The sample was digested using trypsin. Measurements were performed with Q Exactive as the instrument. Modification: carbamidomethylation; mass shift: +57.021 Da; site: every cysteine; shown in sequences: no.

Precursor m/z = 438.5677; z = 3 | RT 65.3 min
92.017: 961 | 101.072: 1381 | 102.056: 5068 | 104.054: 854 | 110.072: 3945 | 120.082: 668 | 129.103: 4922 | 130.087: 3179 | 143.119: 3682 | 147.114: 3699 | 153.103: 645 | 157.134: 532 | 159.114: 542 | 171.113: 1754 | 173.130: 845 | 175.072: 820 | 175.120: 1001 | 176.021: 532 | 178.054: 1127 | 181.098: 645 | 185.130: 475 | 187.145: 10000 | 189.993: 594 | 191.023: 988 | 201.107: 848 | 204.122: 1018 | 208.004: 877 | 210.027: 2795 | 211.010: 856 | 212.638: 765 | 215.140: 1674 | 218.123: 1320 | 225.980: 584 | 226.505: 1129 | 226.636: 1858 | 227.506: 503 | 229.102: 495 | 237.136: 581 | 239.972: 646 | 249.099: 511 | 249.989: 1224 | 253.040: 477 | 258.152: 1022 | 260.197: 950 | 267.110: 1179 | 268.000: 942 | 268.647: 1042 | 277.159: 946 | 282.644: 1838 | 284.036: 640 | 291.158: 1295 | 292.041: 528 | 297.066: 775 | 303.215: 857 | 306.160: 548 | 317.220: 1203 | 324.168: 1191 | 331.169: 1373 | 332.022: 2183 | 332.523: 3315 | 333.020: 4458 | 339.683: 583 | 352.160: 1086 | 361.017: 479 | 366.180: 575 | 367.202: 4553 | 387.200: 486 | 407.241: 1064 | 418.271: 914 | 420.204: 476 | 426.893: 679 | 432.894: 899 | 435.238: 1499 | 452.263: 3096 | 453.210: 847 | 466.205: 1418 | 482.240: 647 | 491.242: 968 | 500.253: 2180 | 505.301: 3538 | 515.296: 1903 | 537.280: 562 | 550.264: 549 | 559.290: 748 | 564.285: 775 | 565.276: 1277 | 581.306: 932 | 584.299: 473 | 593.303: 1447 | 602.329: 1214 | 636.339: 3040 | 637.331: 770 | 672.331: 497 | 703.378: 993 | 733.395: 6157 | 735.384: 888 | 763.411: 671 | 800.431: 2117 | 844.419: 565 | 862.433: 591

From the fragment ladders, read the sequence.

For the precursor at m/z 438.5677 in charge state 3+, the neutral mass is 1312.681 Da.

y ions: C-terminus first, starting mass water plus a proton (19.018):
y1 147.114: +128.096 = K
y2 260.197: +113.083 = L/I
y3 317.220: +57.023 = G
y4 418.271: +101.051 = T
y5 505.301: +87.030 = S
y6 636.339: +131.038 = M
y7 733.395: +97.056 = P
y8 862.433: +129.038 = E
Subtracting the last y ion from MH+: 451.26 = an unassigned stretch

b series | from N-terminus | start H+ (1.007):
b? 452.263: +451.256 = an unassigned stretch
b? 581.306: +129.043 = E

Reading, N- to C-terminus: (451.256 Da)EPMSTGLK (unresolved stretches are given as masses). L is written for L/I.

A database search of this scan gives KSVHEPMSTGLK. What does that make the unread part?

- KSVH: calculated 451.254, observed 451.256
Whole peptide: calculated 1312.681 Da, measured 1312.681.

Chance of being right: 0.99
Fragment assignments: 102.056: immonium E, 104.054: immonium M, 110.072: immonium H, 129.103: y1-H2O, 130.087: y1-NH3, 147.114: y1, 159.114: y3++, 218.123: b4-NH3++, 226.636: b4++, 260.197: y2, 282.644: b5-NH3++, 291.158: b5++, 306.160: int SVH-H2O, 317.220: y3, 324.168: int SVH, 331.169: b6-NH3++, 339.683: b6++, 366.180: int VHE, 367.202: y7++, 418.271: y4, 432.894: precursor-NH3+++, 435.238: b4-NH3, 452.263: b4, 453.210: int SVHE, 491.242: y9-H2O++, 500.253: y9++, 505.301: y5, 564.285: b5-NH3, 581.306: b5, 584.299: b11++, 593.303: y11++, 636.339: y6, 733.395: y7, 862.433: y8